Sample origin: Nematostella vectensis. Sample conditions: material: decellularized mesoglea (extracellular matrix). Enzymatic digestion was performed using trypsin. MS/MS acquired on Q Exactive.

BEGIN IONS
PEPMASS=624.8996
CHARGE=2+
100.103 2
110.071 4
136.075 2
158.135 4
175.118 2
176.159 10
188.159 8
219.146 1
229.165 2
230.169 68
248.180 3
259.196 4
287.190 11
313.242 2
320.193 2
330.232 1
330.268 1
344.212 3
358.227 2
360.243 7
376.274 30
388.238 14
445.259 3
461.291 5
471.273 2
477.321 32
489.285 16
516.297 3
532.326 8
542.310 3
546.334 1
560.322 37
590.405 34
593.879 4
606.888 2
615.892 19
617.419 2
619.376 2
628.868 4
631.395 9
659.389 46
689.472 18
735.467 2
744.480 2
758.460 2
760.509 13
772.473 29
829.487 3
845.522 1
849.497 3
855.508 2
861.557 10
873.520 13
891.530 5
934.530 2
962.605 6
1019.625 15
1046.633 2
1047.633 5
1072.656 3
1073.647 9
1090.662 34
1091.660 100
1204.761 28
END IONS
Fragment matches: 376.274 y1; 477.321 y2; 590.405 y3; 689.472 y4; 760.509 y5; 861.557 y6; 962.605 y7; 287.190 b1; 388.238 b2; 489.285 b3; 560.322 b4; 659.389 b5; 772.473 b6; 873.520 b7; 471.273 b3-H2O; 542.310 b4-H2O; 855.508 b7-H2O; 259.196 a1; 360.243 a2; 461.291 a3; 532.326 a4; 631.395 a5; 744.480 a6; 845.522 a7; 615.892 precursor-H2O(2+); 230.169 whole tag
Best match: (+229.16)-GTTAVLTK(+229.16), secure
Modifications: a TMT 6/10/11-plex tag on the N-terminus and a TMT 6/10/11-plex tag on K8 | Elemental formula: C50[13C]8H103N11[15N]2O16 | Mass error: -0.7 ppm | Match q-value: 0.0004 | Organism: Nematostella vectensis | Precursor neutral mass: 1247.785 Da | Residues the ladder does not order: none